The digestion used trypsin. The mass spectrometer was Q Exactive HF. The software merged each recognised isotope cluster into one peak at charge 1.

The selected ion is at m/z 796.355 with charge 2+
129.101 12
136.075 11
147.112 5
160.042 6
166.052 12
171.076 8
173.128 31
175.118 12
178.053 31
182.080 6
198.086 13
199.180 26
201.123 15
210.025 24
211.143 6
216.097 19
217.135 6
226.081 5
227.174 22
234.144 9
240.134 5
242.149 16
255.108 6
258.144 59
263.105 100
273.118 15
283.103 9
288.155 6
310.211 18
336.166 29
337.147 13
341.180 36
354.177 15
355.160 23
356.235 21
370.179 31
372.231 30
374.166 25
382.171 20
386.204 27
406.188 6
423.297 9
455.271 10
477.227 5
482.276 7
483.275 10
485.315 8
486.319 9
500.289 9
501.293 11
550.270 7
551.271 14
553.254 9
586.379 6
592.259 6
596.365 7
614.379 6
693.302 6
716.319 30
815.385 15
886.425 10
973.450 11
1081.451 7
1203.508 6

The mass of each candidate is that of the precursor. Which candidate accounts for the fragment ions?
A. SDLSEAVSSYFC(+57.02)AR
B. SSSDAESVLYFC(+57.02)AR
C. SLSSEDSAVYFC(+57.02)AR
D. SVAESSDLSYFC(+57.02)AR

It's C: SLSSEDSAVYFC(+57.02)AR. Matches (b and y ions) = 4 for A, 4 for B, 9 for C and 5 for D.

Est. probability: 99%
Assignments: 173.128 is a2 | 716.319 is y5 | 201.123 is b2 | 815.385 is y6 | 175.118 is y1 | 973.450 is y8 | 136.075 is immonium Y | 886.425 is y7 | 553.254 is y4 | 406.188 is y3 | 288.155 is b3